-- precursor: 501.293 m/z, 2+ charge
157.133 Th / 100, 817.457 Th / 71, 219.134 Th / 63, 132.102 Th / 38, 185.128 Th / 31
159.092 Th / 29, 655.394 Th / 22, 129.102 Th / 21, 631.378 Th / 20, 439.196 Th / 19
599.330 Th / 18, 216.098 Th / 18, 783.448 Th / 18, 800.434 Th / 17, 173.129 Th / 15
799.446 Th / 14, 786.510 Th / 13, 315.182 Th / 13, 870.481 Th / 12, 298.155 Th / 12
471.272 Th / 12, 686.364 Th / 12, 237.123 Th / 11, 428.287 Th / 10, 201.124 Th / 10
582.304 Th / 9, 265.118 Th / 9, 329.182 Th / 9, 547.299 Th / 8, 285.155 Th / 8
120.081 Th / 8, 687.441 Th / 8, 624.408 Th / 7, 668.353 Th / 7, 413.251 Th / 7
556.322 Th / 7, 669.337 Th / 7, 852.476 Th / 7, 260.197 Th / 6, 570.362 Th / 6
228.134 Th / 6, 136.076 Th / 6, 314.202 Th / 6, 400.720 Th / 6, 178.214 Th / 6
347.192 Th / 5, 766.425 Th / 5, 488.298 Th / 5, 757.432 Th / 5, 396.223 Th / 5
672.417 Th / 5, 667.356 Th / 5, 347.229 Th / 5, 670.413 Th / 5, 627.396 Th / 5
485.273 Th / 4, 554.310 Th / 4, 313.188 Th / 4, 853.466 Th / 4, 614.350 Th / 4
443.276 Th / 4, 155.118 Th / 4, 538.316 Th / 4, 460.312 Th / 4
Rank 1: ALWKGVQSL
Match confidence: confident
Monoisotopic mass: 1000.5706 Da; Share of listed intensity explained: 66%; Protein match: Integrin alpha-X (ITGAX, P20702); Organism: Homo sapiens; Order not fixed by the main ion series: A1-L2, K4-G5
Ions assigned: 132.102 y1; 157.133 a2; 159.092 imm. W; 185.128 b2; 201.124 y2-H2O; 216.098 int. QS; 219.134 y2; 228.134 int. VQ; 285.155 int. GVQ; 315.182 int. WK; 329.182 y3-H2O; 347.192 y3; 400.720 y7-NH3²⁺; 413.251 int. KGVQ; 471.272 int. WKGV; 485.273 y5-H2O; 538.316 b5-H2O; 556.322 b5; 614.350 y6-NH3; 627.396 a6; 631.378 y6; 655.394 b6; 766.425 b7-NH3; 783.448 b7; 799.446 y7-H2O; 800.434 y7-NH3; 817.457 y7; 852.476 b8-H2O; 870.481 b8

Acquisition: The analysed material came from Homo sapiens. The sample: extract: HLA-I bound peptides (immunoprecipitation). Protease treatment was omitted before the peptides were measured. Fragmentation by HCD; spectra measured on Orbitrap Fusion Lumos.